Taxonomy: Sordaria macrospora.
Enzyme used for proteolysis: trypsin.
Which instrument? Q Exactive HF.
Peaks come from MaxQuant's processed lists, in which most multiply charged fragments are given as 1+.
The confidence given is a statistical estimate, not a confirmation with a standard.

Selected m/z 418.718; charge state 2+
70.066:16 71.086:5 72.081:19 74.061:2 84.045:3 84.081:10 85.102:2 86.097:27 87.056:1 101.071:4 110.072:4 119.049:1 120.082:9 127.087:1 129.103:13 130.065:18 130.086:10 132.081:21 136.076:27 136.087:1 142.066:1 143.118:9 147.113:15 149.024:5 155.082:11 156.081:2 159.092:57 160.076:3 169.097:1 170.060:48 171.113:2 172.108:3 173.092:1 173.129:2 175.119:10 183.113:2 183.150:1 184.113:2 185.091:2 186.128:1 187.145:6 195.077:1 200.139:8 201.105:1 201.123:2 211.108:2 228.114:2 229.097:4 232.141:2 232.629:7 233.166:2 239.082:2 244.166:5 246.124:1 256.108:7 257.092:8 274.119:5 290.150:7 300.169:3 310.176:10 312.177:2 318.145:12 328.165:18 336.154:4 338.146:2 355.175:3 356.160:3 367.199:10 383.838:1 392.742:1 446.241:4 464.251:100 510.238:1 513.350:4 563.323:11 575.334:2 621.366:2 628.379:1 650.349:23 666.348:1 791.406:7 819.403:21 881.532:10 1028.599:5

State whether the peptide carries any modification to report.
The answer is no.

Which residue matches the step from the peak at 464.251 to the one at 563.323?
The difference is 99.072, which corresponds to valine (V), residue mass 99.068.

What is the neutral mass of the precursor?
835.421 Da; that is (m/z − 1.00728) times 2.

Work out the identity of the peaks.
147.113 [y1]; 310.176 [y2]; 367.199 [y3]; 464.251 [y4]; 232.629 [y4²⁺]; 563.323 [y5]; 650.349 [y6]; 274.119 [b2]; 129.103 [y1-H2O]; 130.086 [y1-NH3]; 446.241 [y4-H2O]; 256.108 [b2-H2O]; 355.175 [b3-H2O]; 246.124 [a2]; 127.087 [internal PG-CO]; 155.082 [internal PG]; 318.145 [internal PGY]; 70.066 [imm P]; 72.081 [imm V]; 84.081 [imm K-NH3]; 136.076 [imm Y]; 159.092 [imm W]

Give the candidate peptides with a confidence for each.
{"WSVPGYK": "firm, 99%"}

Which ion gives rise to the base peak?
The ion observed at m/z 464.251 is y4. It represents the last 4 residues (PGYK), charge 1+.

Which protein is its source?
ATP synthase subunit d, mitochondrial (SMACR_01321, A0A8S8ZZT6), residues 158 to 164.

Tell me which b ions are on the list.
b2.

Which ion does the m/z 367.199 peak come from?
m/z 367.199 is labelled y3, which refers to the last 3 residues (GYK), charge 1+.